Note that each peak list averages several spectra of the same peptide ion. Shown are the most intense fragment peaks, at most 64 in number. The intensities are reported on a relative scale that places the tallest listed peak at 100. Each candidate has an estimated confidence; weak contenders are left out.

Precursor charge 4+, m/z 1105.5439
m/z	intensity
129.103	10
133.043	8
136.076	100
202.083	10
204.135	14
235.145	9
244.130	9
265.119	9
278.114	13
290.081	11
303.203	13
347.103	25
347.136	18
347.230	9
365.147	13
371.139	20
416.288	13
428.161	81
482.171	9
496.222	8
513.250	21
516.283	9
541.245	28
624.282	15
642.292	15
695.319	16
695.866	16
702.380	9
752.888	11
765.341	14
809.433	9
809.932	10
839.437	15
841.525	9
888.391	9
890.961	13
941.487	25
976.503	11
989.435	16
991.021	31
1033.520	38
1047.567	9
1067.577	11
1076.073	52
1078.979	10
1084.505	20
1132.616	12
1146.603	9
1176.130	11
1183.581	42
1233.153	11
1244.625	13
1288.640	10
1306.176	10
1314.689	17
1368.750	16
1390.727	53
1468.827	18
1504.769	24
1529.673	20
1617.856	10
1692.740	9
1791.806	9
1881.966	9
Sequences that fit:
1) C(pyrocam)INGITANKEVC(cam)EGYVYNSIGIVTYLNPFIGHHNGDIVGK - very high, 99%
Theoretical neutral mass: 4418.1464 Da
Explained intensity: 86%
Protein match: Aspartate ammonia-lyase (aspA, P0AC38)
Organism: Escherichia coli
Order not fixed by the main ion series: C1-N3, A7-E10, C12-G14, P28-F29, N34-D36, G39-K40
Peak annotations:
129.103	10	y1-H2O
133.043	8	C(cam) immonium
136.076	100	Y immonium
202.083	10	internal NS
204.135	14	y2
235.145	9	?
244.130	9	?
265.119	9	internal TY
278.114	13	internal YN
290.081	11	internal C(cam)E
303.203	13	y3
347.103	25	internal C(cam)EG
347.136	18	internal YNS-H2O
347.230	9	?
365.147	13	internal YNS
371.139	20	b3
416.288	13	y4
428.161	81	b4
482.171	9	?
496.222	8	?
513.250	21	a5
516.283	9	?
541.245	28	b5
624.282	15	b6-H2O
642.292	15	b6
695.319	16	b7-H2O
695.866	16	y13^2+
702.380	9	y7
752.888	11	y14^2+
765.341	14	b14^2+
809.433	9	y15^2+
809.932	10	y15^2+ isotope
839.437	15	y8
841.525	9	?
888.391	9	?
890.961	13	y16^2+
941.487	25	y17^2+
976.503	11	y9
989.435	16	?
991.021	31	y18^2+
1033.520	38	y10
1047.567	9	y19^2+
1067.577	11	?
1076.073	52	y20^2+
1078.979	10	?
1084.505	20	b10
1132.616	12	y21^2+
1146.603	9	y11
1176.130	11	y22^2+
1183.581	42	b11
1233.153	11	y23^2+
1244.625	13	?
1288.640	10	?
1306.176	10	y24-NH3^2+
1314.689	17	y24^2+
1368.750	16	?
1390.727	53	y13
1468.827	18	?
1504.769	24	y14
1529.673	20	b14
1617.856	10	y15
1692.740	9	b15
1791.806	9	b16
1881.966	9	y17

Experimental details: The analysed material came from Escherichia coli. Tandem mass spectra were obtained by HCD.